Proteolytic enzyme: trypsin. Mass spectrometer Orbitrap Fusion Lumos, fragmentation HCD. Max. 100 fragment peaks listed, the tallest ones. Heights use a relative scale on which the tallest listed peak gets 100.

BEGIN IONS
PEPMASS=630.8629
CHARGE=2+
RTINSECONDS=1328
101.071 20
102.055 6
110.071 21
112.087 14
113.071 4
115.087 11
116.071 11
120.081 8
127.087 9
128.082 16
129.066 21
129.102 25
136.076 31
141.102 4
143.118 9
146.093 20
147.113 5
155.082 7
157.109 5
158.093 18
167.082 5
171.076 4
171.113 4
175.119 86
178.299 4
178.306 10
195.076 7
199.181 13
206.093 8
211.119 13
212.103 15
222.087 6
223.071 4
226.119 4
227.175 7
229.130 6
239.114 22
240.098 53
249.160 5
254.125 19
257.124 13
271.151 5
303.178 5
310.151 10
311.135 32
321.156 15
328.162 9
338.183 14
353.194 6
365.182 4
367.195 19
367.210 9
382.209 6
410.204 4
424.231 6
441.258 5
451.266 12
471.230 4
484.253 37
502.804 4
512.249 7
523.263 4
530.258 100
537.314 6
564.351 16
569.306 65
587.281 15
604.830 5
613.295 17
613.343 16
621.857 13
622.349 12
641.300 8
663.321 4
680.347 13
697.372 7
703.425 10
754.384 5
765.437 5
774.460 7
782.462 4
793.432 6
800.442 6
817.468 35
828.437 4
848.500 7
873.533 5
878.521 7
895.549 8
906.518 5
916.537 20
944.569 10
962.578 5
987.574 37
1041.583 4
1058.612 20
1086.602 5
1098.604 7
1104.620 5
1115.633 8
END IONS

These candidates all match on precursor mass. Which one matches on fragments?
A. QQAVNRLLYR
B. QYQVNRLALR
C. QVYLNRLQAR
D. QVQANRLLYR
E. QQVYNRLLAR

Chosen: A (QQAVNRLLYR).

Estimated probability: 0.99
Interpreted peaks:
- y1, 175.119
- b2-NH3, 240.098
- y8-NH3, 987.574
- y6-NH3, 817.468
- b3-NH3, 311.135
- Y immonium, 136.076
- b2-H2O, 239.114
- y7-NH3, 916.537
- a9, 1058.612
- a1, 101.071
- y1-NH3, 158.093
- y4, 564.351
- y2-NH3, 321.156
- y2, 338.183
- R-NH3 immonium, 112.087
- b6-NH3, 680.347
- b2, 257.124
- parent-H2O++, 621.857
- int LL-CO, 199.181
- y3, 451.266
- parent-NH3++, 622.349
- y5-NH3, 703.425
- b3-H2O, 310.151
- int AV-CO, 143.118
- b3, 328.162
- y9-NH3, 1115.633
- b6, 697.372
- int LL, 227.175
- b7-NH3, 793.432
- a2, 229.130
- int NR, 271.151
- b8-NH3, 906.518
- b9, 1086.602
- int AVNR, 441.258
- y1-H2O, 157.109
- int AV, 171.113
- b4-NH3, 410.204
- y8++, 502.804
- b5-H2O, 523.263